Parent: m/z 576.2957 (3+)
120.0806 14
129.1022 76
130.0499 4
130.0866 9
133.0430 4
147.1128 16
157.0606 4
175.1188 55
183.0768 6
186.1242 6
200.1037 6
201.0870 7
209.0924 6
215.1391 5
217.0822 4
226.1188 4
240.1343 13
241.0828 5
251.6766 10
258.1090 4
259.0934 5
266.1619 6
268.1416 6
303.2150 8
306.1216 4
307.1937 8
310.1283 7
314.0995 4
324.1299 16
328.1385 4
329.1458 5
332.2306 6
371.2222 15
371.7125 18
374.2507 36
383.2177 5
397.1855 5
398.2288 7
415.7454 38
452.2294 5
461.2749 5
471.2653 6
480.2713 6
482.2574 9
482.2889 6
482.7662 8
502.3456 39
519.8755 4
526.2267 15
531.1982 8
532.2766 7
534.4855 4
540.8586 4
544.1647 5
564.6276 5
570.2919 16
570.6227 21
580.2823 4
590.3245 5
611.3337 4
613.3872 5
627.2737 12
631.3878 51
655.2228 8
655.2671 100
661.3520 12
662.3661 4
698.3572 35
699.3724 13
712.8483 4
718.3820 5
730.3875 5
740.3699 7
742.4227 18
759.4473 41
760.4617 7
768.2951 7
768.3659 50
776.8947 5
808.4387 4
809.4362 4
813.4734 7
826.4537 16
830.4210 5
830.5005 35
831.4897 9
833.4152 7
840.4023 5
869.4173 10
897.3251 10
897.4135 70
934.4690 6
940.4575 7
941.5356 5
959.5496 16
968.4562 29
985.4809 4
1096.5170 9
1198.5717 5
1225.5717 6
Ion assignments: 175.1188 is y1+ | 303.2150 is y2+ | 374.2507 is y3+ | 502.3456 is y4+ | 251.6766 is y4++ | 631.3878 is y5+ | 759.4473 is y6+ | 830.5005 is y7+ | 415.7454 is y7++ | 480.2713 is y8++ | 730.3875 is y12++ | 808.4387 is y13++ | 268.1416 is b2+ | 397.1855 is b3+ | 526.2267 is b4+ | 655.2671 is b5+ | 328.1385 is b5++ | 768.3659 is b6+ | 712.8483 is b12++ | 776.8947 is b13++ | 613.3872 is y5-H2O+ | 307.1937 is y5-H2O++ | 742.4227 is y6-NH3+ | 371.2222 is y6-H2O++ | 371.7125 is y6-NH3++ | 813.4734 is y7-NH3+ | 471.2653 is y8-H2O++ | 627.2737 is a5+ | 570.2919 is prec-H2O+++ | 570.6227 is prec-NH3+++ | 183.0768 is internal-EA-H2O | 200.1037 is internal-AQ | 201.0870 is internal-EA | 241.0828 is internal-EE-H2O | 258.1090 is internal-QE | 259.0934 is internal-EE | 329.1458 is internal-EAQ
Leading candidate: (pyro)-QREEEIEAQEKAKR, 0.99
Modifications: cyclisation to pyroglutamate on the N-terminus | Calculated mass: 1725.8646 Da | Precursor mass error: +0.4 ppm | Intensity explained: 52% | Source protein: DnaJ homolog subfamily C member 8 (DNAJC8, O75937) | Protein positions: 191-204 | Protein's organism: Homo sapiens | Measured neutral mass: 1725.865 Da

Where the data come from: Material from Homo sapiens was analysed. Conditions of this sample: clinical group: histologically normal; time: fetal; material: gut; extract: basic reversed-phase peptide fractionation; method: basic reversed-phase fractionation, LTQ Orbitrap Elite; fraction: 02. Peptides were generated by digestion with trypsin. The fragments were produced by HCD.